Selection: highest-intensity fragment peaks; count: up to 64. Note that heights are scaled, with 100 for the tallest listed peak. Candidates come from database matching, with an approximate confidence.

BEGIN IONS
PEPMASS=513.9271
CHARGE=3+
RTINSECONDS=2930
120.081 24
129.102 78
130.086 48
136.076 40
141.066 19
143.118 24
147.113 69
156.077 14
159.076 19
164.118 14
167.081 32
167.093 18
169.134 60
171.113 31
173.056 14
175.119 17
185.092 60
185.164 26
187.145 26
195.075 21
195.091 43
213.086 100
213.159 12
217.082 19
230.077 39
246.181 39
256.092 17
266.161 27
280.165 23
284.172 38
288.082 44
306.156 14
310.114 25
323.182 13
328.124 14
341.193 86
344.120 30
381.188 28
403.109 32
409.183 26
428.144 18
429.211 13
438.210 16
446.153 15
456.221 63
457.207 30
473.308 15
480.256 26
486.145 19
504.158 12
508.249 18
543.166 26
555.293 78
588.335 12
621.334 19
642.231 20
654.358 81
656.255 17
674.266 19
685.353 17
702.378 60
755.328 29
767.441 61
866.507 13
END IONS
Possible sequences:
  IGTDGDDVLVVN[Deamidated]GHK (confidence 0.99)
PTMs: deamidation on N12 | Calculated mass: 1538.7577 Da | Backbone bonds with an ion: 9 of 14 | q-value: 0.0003 | Protein match: Glyceraldehyde-3-phosphate dehydrogenase (gap, Q73MM0) | Species: Treponema denticola | Order taken from the database: I1-G2, T3-D7
Fragment annotation: {"341.193": "y3", "654.358": "y6", "555.293": "y5", "129.102": "y1-H2O", "147.113": "y1", "456.221": "y4", "767.441": "y7", "130.086": "y1-NH3", "288.082": "internal DGD", "284.172": "y2", "403.109": "internal DGDD", "171.113": "b2", "755.328": "b8-H2O", "266.161": "y2-H2O", "409.183": "internal VN[Deamidated]GH", "310.114": "internal N[Deamidated]GH", "143.118": "a2", "674.266": "b7", "508.249": "p-NH3^3", "656.255": "b7-H2O", "438.210": "y4-H2O", "323.182": "y3-H2O", "866.507": "y8"}

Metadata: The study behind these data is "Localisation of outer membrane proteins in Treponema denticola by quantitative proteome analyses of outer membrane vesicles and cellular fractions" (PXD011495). Source species: Treponema denticola ATCC 35405. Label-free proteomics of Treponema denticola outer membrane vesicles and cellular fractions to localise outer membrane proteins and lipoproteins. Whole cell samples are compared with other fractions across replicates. Conditions of this sample: strain: ATCC 35405. Digestion enzyme: trypsin. Data acquired on Q Exactive.